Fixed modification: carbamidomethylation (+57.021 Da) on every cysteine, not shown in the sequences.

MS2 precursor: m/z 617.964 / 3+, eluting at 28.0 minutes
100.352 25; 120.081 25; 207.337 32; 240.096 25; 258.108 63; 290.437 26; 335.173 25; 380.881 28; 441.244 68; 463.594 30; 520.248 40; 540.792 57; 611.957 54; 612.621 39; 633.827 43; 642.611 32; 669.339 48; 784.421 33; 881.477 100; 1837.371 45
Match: QEQEAGEGAAPPREPSAK
Chance of being right: 0.90
Matched intensity: 59% | Cleavages seen: 6 of 17 | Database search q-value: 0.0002 | From protein: F-box only protein 31 (Fbxo31, Q3TQF0) | Organism: Mus musculus | Order not shown by the fragments: Q1-E2, Q3-E4, G6-E7, G8-A10, P12-K18
Identified fragments: 240.096 = b2-H2O | 258.108 = b2 | 441.244 = y8(2+) | 540.792 = y11(2+) | 611.957 = parent-H2O(3+) | 633.827 = y13(2+) | 669.339 = y14(2+) | 784.421 = y7 | 881.477 = y8

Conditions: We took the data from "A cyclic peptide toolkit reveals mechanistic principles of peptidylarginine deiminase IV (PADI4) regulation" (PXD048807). Biological source: Mus musculus. Recorded for this sample: strain: E14 mouse embryonic stem cells; material: cell lysate; genotype: stable expression of human PADI4; extract: cyclic peptide pull-down. Protein cleavage by trypsin. How were the spectra acquired? On Q Exactive, using HCD.